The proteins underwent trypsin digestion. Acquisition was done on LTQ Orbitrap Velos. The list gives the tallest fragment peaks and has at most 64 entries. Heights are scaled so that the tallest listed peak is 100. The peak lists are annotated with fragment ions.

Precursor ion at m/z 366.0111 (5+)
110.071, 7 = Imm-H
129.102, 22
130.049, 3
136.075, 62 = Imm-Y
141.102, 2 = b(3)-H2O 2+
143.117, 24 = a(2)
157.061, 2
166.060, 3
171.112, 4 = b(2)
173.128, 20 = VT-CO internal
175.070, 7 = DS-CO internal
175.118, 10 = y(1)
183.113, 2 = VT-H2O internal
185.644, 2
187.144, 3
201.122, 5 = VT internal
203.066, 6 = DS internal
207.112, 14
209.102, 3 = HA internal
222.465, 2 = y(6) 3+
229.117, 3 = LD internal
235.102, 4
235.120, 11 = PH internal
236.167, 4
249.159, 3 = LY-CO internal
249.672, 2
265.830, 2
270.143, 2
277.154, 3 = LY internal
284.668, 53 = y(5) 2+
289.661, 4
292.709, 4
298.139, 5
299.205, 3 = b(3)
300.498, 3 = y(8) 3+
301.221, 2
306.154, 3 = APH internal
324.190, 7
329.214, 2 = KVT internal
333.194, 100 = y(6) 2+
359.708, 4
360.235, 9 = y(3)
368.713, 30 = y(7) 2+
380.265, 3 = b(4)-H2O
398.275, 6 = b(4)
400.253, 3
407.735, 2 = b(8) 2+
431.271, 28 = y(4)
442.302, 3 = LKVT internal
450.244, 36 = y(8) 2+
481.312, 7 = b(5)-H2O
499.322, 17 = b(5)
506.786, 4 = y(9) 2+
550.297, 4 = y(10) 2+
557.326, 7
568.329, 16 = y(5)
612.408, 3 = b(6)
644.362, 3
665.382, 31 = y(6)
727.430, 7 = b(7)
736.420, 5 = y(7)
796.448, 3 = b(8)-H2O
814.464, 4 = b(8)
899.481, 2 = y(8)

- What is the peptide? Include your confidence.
  GLKVTLDSLYAPHAGKR, 99%

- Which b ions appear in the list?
  b2, b3, b4, b5, b6, b7 and b8.

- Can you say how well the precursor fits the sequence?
  From the calculated m/z, 366.0115, an error of -1.0 ppm follows.

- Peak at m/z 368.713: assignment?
  The signal at m/z 368.713 corresponds to y(7) 2+, namely the last 7 residues (APHAGKR), charge 2+.